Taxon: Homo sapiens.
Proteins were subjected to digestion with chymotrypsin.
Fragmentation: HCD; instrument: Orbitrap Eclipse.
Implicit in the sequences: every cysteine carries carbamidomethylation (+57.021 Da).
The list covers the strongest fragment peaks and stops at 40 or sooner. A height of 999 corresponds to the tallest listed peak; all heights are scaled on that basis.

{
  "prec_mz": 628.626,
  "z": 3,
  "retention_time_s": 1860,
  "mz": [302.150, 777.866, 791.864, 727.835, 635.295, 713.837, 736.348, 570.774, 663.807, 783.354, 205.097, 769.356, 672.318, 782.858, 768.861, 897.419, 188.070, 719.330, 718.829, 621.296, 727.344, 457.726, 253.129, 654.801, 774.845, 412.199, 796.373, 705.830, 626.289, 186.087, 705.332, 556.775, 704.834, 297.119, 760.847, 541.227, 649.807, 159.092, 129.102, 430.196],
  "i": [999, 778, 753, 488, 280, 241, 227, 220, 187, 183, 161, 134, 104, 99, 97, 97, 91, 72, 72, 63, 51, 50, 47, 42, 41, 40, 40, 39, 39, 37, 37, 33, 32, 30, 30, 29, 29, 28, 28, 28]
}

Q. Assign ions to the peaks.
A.
mz,ion
205.10,y1 +W
302.15,y2 +P
457.73,b7^2
570.77,b9^2 +PE
635.30,b10^2 +E
663.81,b11^2 +G
727.84,b12^2 +Q
791.86,b13^2 +Q
412.20,y3-H2O
796.37,b6-NH3
897.42,b7-NH3
626.29,b10-H2O^2
654.80,b11-H2O^2
718.83,b12-H2O^2
782.86,b13-H2O^2
783.35,b13-NH3^2
186.09,int(GQ)
541.23,int(PEEGQ)
159.09,imm. W
719.33,b12-H2O^2+i

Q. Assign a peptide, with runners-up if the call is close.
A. QRRNEETPEEGQQPW - 0.99

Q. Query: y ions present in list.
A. y1 and y2.

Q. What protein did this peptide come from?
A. Ganglioside-induced differentiation-associated protein 1 (GDAP1, Q8TB36), residues 224 to 238.